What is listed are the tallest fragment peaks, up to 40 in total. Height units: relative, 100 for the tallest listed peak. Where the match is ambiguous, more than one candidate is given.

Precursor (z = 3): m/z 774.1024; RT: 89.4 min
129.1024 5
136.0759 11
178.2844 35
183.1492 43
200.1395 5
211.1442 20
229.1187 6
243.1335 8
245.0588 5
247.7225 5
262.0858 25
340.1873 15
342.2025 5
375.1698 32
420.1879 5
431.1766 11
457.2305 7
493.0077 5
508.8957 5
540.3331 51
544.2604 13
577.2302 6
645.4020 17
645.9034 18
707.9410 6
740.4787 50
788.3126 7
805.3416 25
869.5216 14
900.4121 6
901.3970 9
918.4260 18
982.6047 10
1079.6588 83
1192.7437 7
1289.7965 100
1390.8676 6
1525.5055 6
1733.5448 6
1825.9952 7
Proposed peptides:
1. M(ox)NLSDVELIPLPLEPQVKIR: 99%
Modifications: oxidation on M1
Chemical formula: C104H178N26O31S
Monoisotopic mass: 2319.2872 Da
Intensity explained: 84%
Bonds covered: 11 of 19
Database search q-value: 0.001
Protein: Phosphatidylinositol 3-kinase catalytic subunit type 3 (PIK3C3, Q8NEB9)
Position in protein: 583-602
Assignments:
- y6, 740.48
- y7, 869.52
- y8, 982.60
- y9, 1079.66
- y9 2+, 540.33
- y10, 1192.74
- y11, 1289.80
- y11 2+, 645.40
- b2, 262.09
- b3, 375.17
- b5, 577.23
- b7, 805.34
- b8, 918.43
- y3-NH3 2+, 200.14
- b2-NH3, 245.06
- b7-NH3, 788.31
- b8-H2O, 900.41
- b8-NH3, 901.40
- IP-CO internal, 183.15
- IP internal, 211.14
- VE internal, 229.12
- EL internal, 243.13
- PLE internal, 340.19
- VEL internal, 342.20
- SDVE internal, 431.18
- DVEL internal, 457.23
- y11 2+ M+1, 645.90

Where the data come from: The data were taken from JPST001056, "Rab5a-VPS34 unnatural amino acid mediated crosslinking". organism=Homo sapiens. Sample conditions: material: SDS-PAGE gel band of crosslinked product (~126 kDa); treatment: crosslinking with Rab5a(Q79L)-GTP carrying BrCO6K at position 84; crosslinking partner: VPS34 alone. Digestion of the proteins employed trypsin. Acquired on Orbitrap Fusion Lumos.